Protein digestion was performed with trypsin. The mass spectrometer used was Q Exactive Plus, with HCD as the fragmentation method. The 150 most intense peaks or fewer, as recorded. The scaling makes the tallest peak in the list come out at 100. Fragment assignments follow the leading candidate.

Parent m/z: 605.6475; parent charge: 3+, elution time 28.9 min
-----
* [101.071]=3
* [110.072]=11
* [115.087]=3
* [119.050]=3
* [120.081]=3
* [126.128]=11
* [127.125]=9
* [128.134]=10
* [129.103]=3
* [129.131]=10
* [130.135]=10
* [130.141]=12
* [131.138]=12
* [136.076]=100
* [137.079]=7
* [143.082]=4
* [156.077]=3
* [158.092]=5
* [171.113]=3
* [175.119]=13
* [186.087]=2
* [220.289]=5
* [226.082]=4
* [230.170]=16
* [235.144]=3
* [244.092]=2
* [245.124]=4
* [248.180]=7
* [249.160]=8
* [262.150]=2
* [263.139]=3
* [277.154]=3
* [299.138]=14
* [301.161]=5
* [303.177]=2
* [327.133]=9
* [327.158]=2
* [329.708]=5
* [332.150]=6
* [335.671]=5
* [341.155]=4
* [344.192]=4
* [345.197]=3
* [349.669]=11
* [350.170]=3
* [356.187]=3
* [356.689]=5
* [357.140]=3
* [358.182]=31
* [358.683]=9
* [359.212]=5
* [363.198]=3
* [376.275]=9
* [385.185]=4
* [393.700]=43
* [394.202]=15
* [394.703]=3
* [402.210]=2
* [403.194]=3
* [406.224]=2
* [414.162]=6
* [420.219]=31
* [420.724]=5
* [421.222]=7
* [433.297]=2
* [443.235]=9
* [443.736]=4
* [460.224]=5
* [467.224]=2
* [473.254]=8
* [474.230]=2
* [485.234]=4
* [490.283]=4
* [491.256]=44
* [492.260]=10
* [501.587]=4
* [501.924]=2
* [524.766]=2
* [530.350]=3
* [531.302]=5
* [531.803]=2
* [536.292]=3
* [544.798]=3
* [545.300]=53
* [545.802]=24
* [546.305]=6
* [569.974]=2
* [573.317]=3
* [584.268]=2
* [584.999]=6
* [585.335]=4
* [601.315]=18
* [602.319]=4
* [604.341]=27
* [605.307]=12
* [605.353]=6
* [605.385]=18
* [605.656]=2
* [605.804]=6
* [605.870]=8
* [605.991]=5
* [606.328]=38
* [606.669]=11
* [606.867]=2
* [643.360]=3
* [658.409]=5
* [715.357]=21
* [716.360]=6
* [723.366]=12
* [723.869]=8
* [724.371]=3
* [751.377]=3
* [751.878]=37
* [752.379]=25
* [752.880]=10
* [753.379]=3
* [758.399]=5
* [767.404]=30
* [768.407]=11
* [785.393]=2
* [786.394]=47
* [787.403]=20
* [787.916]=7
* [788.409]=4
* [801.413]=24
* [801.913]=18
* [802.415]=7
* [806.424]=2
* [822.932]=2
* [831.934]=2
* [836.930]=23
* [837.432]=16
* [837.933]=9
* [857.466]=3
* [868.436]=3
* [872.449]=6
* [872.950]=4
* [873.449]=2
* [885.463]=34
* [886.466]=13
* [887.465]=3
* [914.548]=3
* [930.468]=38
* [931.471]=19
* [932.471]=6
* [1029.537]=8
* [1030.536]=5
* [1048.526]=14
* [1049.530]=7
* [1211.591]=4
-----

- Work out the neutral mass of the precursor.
  From (m/z − 1.00728) × 3 we get 1813.921 Da.

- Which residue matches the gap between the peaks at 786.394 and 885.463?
  gap=99.069; residue=valine (V); residue mass=99.068

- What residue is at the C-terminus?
  R (arginine).

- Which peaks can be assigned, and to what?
  175.119 (y1 +R), 262.150 (y2 +S), 363.198 (y3 +T), 420.219 (y4 +G), 491.256 (y5 +A), 767.404 (y7 +YI), 930.468 (y8 +Y), 1029.537 (y9 +V), 359.212 (b1 +(+229.16)-E), 473.254 (b2 +N), 601.315 (b3 +Q), 715.357 (b4 +N), 786.394 (b5 +A), 885.463 (b6 +V), 1048.526 (b7 +Y), 1211.591 (b8 +Y), 158.092 (y1-17), 245.124 (y2-17), 402.210 (y4-18), 403.194 (y4-17), 474.230 (y5-17), 868.436 (b6-17), 573.317 (a3), 758.399 (a5), 857.466 (a6), 171.113 (internal AV), 186.087 (internal NA), 235.144 (internal VY-28), 249.160 (internal YI-28), 263.139 (internal VY), 277.154 (internal YI), 299.138 (internal YY-28), 327.133 (internal YY), 101.071 (Q immonium), 136.076 (Y immonium), 230.170 (intact tag), 126.128 (tag reporter), 127.125 (tag reporter), 128.134 (tag reporter), 129.131 (tag reporter), 130.135 (tag reporter), 130.141 (tag reporter), 131.138 (tag reporter), 137.079 (Y immonium M+1), 421.222 (y4 M+1), 492.260 (y5 M+1), 602.319 (b3 M+1), 716.360 (b4 M+1), 768.407 (y7 M+1), 787.403 (b5 M+1), 788.409 (b5 M+2), 886.466 (b6 M+1), 887.465 (b6 M+2), 931.471 (y8 M+1), 932.471 (y8 M+2), 1030.536 (y9 M+1), 1049.530 (b7 M+1)

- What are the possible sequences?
  (+229.16)-ENQNAVYYIAGTSR 99%

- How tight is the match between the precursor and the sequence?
  The deviation from the calculated m/z of 605.6460 is +2.5 ppm.

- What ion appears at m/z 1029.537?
  The peak at m/z 1029.537 is assigned to y9, which represents the last 9 residues (VYYIAGTSR), charge 1+.

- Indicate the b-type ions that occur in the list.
  b1, b2, b3, b4, b5, b6, b7 and b8.